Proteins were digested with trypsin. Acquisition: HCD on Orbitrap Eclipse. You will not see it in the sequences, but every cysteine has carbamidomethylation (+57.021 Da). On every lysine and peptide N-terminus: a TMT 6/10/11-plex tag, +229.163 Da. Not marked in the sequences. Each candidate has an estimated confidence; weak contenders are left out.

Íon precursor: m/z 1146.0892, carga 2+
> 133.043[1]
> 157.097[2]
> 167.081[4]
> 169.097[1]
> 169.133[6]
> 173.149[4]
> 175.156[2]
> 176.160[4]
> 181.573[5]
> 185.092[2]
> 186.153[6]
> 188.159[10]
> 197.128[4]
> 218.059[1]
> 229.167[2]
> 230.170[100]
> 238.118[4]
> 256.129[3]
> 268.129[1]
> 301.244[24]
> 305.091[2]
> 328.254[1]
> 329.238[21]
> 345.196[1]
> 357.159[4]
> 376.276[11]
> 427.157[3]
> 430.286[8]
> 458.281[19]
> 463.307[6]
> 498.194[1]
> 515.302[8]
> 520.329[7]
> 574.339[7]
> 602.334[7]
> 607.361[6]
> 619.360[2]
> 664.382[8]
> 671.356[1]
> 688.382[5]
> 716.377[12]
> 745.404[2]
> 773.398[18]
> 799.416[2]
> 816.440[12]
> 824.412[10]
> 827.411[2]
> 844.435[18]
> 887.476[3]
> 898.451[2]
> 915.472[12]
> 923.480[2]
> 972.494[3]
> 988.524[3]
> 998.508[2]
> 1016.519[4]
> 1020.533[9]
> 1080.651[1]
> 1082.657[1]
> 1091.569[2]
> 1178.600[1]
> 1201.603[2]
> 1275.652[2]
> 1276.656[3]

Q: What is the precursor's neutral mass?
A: Evaluating 2 × (m/z − 1.00728) gives 2290.164 Da.

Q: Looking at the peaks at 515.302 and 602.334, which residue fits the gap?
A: Gap: 87.032 | Match: serine (S) | Residue mass: 87.032

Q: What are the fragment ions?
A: 376.28 (y(1)), 463.31 (y(2)), 520.33 (y(3)), 607.36 (y(4)), 664.38 (y(5)), 824.41 (y(6)), 923.48 (y(7)), 1020.53 (y(8)), 1091.57 (y(9)), 1178.60 (y(10)), 1275.65 (y(11)), 329.24 (b(1)), 458.28 (b(2)), 515.30 (b(3)), 602.33 (b(4)), 716.38 (b(5)), 773.40 (b(6)), 844.44 (b(7)), 915.47 (b(8)), 1016.52 (b(9)), 827.41 (b(7)-NH3), 898.45 (b(8)-NH3), 998.51 (b(9)-H2O), 301.24 (a(1)), 430.29 (a(2)), 574.34 (a(4)), 688.38 (a(5)), 745.40 (a(6)), 816.44 (a(7)), 887.48 (a(8)), 988.52 (a(9)), 157.10 (PS-CO internal), 167.08 (PS-H2O internal), 169.10 (AP internal), 169.13 (PV-CO internal), 185.09 (PS internal), 197.13 (PV internal), 218.06 (CG internal), 238.12 (PSA-H2O internal), 256.13 (PSA internal), 305.09 (CGS internal), 357.16 (PVC internal), 133.04 (imm(C(cam))), 230.17 (whole tag)

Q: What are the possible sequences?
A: VEGSNGAATPSAPVCGSGSK
Estimated confidence: 0.99

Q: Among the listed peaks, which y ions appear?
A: y1, y2, y3, y4, y5, y6, y7, y8, y9, y10 and y11.

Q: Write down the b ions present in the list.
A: b1, b2, b3, b4, b5, b6, b7, b8 and b9.